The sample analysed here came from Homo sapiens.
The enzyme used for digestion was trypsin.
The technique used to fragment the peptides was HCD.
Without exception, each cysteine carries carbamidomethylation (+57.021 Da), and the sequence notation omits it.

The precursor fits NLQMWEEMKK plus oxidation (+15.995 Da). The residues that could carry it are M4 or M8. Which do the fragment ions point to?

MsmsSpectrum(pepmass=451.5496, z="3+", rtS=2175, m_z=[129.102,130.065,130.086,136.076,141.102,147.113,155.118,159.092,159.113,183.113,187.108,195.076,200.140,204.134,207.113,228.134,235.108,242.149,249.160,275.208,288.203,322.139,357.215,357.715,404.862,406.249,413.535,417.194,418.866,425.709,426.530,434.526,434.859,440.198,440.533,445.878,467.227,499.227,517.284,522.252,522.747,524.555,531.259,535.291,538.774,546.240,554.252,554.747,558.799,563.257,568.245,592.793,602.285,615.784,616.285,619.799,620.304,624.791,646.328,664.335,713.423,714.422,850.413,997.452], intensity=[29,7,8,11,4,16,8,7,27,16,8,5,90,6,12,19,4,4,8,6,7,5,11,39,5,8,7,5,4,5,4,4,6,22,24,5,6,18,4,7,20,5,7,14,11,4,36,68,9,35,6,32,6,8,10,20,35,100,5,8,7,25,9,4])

NLQM[+15.9949]WEEMKK, with M4 as the site. Agreement with y(4) at 535.291, y(5) at 664.335 and y(6) at 850.413 is found for M4 but not for M8.

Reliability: high, 99%
Peak assignments: {"y(1)-H2O": 129.102, "y(1)-NH3": 130.086, "y(1)": 147.113, "W immonium": 159.092, "a(2)": 200.140, "b(2)": 228.134, "int. LQ": 242.149, "y(2)": 275.208, "y(3)": 406.249, "y(9)+++": 413.535, "y(6)-NH3++": 417.194, "y(6)++": 425.709, "p-NH3+++": 445.878, "y(7)-CH4SO++": 467.227, "y(7)++": 499.227, "y(4)-H2O": 517.284, "y(8)-CH4SO++": 531.259, "y(4)": 535.291, "y(8)-H2O++": 554.252, "y(8)-NH3++": 554.747, "y(8)++": 563.257, "y(9)++": 619.799, "y(5)-H2O": 646.328, "y(5)": 664.335, "y(6)": 850.413, "y(7)": 997.452}